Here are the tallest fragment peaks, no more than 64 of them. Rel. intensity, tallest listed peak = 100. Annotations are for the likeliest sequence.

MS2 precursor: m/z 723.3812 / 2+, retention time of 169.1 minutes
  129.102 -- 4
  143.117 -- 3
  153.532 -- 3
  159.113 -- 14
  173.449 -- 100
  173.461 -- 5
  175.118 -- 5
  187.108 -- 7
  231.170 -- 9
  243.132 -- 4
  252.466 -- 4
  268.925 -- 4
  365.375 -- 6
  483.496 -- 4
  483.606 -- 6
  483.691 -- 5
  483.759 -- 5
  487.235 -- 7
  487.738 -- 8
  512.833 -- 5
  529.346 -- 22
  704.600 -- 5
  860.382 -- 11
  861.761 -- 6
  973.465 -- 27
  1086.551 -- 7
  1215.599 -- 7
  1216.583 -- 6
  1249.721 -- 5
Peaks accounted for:
  231.170 y2
  860.382 b8
  973.465 b9
  487.235 b9^2+
  1086.551 b10
  1215.599 b11
  159.113 a1
  487.738 b9^2+ iso1
Candidate: K(+58.01)GDAAMEVLIELV
Posterior probability: 35%
Alternatives: another sequence or form [65%]

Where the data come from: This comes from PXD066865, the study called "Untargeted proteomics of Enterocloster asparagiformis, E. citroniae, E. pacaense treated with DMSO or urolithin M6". The sample: material: cell lysate; treatment: vehicle (DMSO); time: 4 h. The proteins were cleaved with trypsin. Note that the instrument was Orbitrap Fusion.